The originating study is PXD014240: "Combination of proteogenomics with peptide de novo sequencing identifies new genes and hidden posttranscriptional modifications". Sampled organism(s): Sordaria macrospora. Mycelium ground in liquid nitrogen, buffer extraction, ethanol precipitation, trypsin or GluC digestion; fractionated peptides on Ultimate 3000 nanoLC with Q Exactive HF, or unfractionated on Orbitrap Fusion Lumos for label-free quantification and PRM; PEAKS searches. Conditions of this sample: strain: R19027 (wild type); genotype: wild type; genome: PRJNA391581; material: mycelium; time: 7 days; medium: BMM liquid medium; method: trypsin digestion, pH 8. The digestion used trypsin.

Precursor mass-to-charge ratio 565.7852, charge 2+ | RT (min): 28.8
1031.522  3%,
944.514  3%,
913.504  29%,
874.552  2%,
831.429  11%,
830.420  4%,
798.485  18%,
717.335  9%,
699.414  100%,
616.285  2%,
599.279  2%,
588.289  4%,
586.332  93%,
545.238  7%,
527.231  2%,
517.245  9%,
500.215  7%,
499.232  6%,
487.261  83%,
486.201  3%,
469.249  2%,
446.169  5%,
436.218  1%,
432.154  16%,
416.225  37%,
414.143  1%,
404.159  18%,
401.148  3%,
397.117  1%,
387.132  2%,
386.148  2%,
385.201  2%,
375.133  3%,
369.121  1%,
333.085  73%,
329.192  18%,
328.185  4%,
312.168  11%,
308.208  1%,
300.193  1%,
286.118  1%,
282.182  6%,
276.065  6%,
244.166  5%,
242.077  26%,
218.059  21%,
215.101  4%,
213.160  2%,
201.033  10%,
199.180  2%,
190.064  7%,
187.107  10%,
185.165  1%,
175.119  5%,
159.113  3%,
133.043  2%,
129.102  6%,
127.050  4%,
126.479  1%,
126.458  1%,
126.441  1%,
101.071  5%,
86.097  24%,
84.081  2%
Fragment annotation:
175.119,y1
329.192,y3
416.225,y4
487.261,y5
586.332,y6
699.414,y7
798.485,y8
913.504,y9
218.059,b2
333.085,b3
432.154,b4
545.238,b5
312.168,y3-NH3
469.249,y5-H2O
414.143,b4-H2O
527.231,b5-H2O
190.064,a2
404.159,a4
517.245,a5
185.165,internal VL-CO
187.107,internal DV-CO
213.160,internal VL
215.101,internal DV
276.065,internal C(cam)D
328.185,internal DVL
375.133,internal C(cam)DV
86.097,immonium L/I
133.043,immonium C(cam)
Match: GC(cam)DVLVASPGR
Confidence: 99%
Alternative assignments: none
Formula: C46H79N15O16S
Calculated mass: 1129.5550 Da
Error: +0.8 ppm
From protein: RNA helicase (SMACR_05246, A0A8S8ZUH8)
Position in protein: 289-299
Organism: Sordaria macrospora